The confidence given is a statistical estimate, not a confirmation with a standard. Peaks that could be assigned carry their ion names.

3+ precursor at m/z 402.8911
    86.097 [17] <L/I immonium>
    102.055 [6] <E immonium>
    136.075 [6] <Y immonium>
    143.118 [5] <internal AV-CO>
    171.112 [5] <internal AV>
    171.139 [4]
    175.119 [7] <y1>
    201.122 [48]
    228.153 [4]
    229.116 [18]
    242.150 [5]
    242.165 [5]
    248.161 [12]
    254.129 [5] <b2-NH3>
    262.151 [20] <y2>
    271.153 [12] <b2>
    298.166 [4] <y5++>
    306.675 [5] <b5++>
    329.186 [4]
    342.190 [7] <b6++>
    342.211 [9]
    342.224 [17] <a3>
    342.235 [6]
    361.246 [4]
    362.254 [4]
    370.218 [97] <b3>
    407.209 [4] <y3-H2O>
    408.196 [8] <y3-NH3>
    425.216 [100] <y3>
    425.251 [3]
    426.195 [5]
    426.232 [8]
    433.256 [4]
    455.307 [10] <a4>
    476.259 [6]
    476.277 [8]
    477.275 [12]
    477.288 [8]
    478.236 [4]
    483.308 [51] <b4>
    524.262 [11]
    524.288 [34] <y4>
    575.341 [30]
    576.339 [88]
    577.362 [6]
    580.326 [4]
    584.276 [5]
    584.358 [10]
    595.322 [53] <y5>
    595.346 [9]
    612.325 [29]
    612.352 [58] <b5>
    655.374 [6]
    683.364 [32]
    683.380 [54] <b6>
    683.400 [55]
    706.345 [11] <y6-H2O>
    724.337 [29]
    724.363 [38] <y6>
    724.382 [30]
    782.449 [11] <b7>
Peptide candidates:
1. RNVIEAVYSR - 99%
Formula: C52H87N17O16
Theoretical neutral mass: 1205.6517 Da
Intensity explained: 55%
Measured neutral mass: 1205.651 Da

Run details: This sample is of Homo sapiens origin. Sample details: material: induced pluripotent stem cells; strain: 32R1-P32. Digestion enzyme: trypsin. These spectra were measured on TripleTOF 5600.